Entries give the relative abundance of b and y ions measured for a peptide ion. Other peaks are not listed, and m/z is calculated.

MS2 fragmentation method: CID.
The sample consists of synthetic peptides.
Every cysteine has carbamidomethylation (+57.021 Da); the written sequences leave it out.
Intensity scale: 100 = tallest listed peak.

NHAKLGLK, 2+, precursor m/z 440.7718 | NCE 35
-----
147.113 5 = y1
226.124 1 = b4 2+
252.109 61 = b2
260.197 2 = y2
282.666 1 = b5 2+
311.177 1 = b6 2+
315.221 1 = y6 2+
317.218 6 = y3
323.146 12 = b3
367.719 11 = b7 2+
383.750 45 = y7 2+
430.302 9 = y4
451.241 2 = b4
558.397 19 = y5
564.325 2 = b5
621.347 3 = b6
629.434 100 = y6
734.431 19 = b7
766.493 1 = y7
-----

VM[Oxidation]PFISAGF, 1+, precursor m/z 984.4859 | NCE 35
-----
294.145 1 = y3
344.164 1 = b3
381.177 1 = y4
491.232 7 = b4
494.261 2 = y5
604.316 29 = b5
641.329 1 = y6
691.348 7 = b6
738.382 100 = y7
762.385 41 = b7
819.407 20 = b8
885.417 1 = y8
-----

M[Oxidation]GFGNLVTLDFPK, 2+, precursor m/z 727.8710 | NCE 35
-----
205.064 1 = b2
244.166 13 = y2
352.133 23 = b3
391.234 31 = y3
409.154 4 = b4
410.234 1 = y7 2+
466.776 1 = y8 2+
506.261 37 = y4
523.197 8 = b5
552.308 1 = y10 2+
619.345 56 = y5
625.843 10 = y11 2+
636.281 21 = b6
654.353 10 = y12 2+
720.393 99 = y6
735.349 5 = b7
819.461 100 = y7
836.397 4 = b8
932.545 41 = y8
949.481 8 = b9
1046.588 24 = y9
1064.508 34 = b10
1103.609 79 = y10
1211.577 14 = b11
1250.678 12 = y11
1307.699 4 = y12
-----